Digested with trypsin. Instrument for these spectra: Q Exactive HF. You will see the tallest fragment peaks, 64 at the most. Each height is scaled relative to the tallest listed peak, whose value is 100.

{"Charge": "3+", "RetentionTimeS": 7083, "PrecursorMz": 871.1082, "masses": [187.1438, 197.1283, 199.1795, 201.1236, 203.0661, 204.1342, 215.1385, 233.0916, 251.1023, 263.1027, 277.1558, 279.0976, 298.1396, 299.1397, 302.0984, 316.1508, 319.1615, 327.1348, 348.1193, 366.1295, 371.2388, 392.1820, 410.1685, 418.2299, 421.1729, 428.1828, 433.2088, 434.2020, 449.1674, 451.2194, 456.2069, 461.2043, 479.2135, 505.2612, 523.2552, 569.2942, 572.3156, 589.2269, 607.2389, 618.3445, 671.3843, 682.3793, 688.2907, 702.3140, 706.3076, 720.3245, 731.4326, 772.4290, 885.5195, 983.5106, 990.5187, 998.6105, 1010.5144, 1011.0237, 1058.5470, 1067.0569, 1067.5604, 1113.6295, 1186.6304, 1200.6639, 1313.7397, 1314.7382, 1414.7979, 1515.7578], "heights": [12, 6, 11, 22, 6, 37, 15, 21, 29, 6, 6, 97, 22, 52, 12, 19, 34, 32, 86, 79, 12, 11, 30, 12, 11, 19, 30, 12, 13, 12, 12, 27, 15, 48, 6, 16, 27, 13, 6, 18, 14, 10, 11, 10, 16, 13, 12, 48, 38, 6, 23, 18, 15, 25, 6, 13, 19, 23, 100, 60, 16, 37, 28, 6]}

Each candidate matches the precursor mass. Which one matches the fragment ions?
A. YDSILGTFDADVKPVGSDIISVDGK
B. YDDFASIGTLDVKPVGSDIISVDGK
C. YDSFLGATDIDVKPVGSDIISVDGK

A, that is, YDSILGTFDADVKPVGSDIISVDGK.

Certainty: near certain
Ion assignments: 197.1283 = PV internal, 201.1236 = SI internal, 203.0661 = DS internal, 204.1342 = y2, 251.1023 = a2, 263.1027 = FD internal, 279.0976 = b2, 298.1396 = DSI-H2O internal, 302.0984 = DAD internal, 316.1508 = DSI internal, 319.1615 = y3, 348.1193 = b3-H2O, 366.1295 = b3, 418.2299 = y4, 421.1729 = GTFD internal, 449.1674 = FDAD internal, 451.2194 = a4, 456.2069 = PVGSD internal, 461.2043 = b4-H2O, 479.2135 = b4, 505.2612 = y5, 569.2942 = PVGSDI internal, 618.3445 = y6, 731.4326 = y7, 990.5187 = y10, 1010.5144 = y20 2+, 1011.0237 = y20 2+ iso1, 1058.5470 = y21-NH3 2+, 1067.0569 = y21 2+, 1067.5604 = y21 2+ iso1, 1186.6304 = y12